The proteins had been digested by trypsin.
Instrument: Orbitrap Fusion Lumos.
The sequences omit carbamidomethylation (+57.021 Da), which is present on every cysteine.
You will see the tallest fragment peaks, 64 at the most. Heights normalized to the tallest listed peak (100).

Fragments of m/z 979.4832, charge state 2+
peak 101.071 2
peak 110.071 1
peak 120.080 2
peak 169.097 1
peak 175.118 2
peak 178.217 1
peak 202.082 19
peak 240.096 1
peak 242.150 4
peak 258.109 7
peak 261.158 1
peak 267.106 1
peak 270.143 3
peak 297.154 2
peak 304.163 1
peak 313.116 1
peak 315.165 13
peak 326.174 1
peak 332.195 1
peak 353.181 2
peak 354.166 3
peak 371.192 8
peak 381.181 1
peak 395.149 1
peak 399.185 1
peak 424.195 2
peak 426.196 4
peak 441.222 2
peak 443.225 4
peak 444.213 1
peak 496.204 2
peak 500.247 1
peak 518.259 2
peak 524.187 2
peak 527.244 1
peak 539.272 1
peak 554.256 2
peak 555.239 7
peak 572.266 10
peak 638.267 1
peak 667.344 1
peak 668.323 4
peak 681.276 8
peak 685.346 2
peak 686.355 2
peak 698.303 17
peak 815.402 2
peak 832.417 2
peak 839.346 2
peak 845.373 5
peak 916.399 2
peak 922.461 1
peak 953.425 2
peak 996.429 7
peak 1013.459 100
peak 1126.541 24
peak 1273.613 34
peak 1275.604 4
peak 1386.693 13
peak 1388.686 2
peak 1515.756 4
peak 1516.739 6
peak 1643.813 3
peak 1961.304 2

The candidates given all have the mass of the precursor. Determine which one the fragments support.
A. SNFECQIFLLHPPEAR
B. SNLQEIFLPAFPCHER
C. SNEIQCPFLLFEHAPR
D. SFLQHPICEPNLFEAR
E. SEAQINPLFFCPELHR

The answer is B. For the b and y ions, the match counts are 2 for A, 17 for B, 5 for C, 1 for D and 1 for E.

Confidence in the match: confident
Annotated peaks: [(101.071, "imm. Q"), (110.071, "imm. H"), (120.080, "imm. F"), (169.097, "int. PA"), (175.118, "y1+"), (202.082, "b2+"), (240.096, "int. QE-H2O"), (242.150, "int. LQ"), (258.109, "int. QE"), (261.158, "int. IF"), (267.106, "int. HE"), (297.154, "b3-H2O+"), (304.163, "y2+"), (315.165, "b3+"), (353.181, "int. LQE-H2O"), (371.192, "int. LQE"), (395.149, "int. PCH"), (424.195, "y3-NH3+"), (426.196, "b4-NH3+"), (441.222, "y3+"), (443.225, "b4+"), (518.259, "int. QEIF"), (524.187, "int. PCHE"), (554.256, "b5-H2O+"), (555.239, "b5-NH3+"), (572.266, "b5+"), (667.344, "b6-H2O+"), (668.323, "b6-NH3+"), (681.276, "y5-NH3+"), (685.346, "b6+"), (698.303, "y5+"), (832.417, "b7+"), (845.373, "y6+"), (916.399, "y7+"), (996.429, "y8-NH3+"), (1013.459, "y8+"), (1126.541, "y9+"), (1273.613, "y10+"), (1386.693, "y11+"), (1643.813, "y13+")]